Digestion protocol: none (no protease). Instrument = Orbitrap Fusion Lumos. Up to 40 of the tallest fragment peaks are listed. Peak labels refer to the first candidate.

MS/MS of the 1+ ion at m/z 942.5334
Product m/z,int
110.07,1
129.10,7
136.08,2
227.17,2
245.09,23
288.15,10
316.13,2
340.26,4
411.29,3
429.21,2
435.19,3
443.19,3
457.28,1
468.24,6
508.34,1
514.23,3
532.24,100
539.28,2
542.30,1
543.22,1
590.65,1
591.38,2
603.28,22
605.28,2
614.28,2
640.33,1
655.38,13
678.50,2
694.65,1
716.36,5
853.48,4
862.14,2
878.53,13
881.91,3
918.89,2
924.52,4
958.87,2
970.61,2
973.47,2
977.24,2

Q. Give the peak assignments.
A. 288.15 -> y3, 435.19 -> y4, 532.24 -> y5, 603.28 -> y6, 716.36 -> y7, 227.17 -> b2, 340.26 -> b3, 411.29 -> b4, 508.34 -> b5, 655.38 -> b6, 853.48 -> b8, 468.24 -> y5-CH4SO, 514.23 -> y5-H2O, 539.28 -> y6-CH4SO, 591.38 -> b6-CH4SO, 878.53 -> precursor-CH4SO, 924.52 -> precursor-H2O, 245.09 -> internal PM(ox), 316.13 -> internal APM(ox), 429.21 -> internal IAPM(ox), 443.19 -> internal PM(ox)PT

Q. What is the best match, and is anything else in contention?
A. {"LLIAPM(ox)PTA": "99%"}

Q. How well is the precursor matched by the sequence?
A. A theoretical m/z of 942.5329 puts the error at +0.6 ppm.

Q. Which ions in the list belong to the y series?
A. y3, y4, y5, y6 and y7.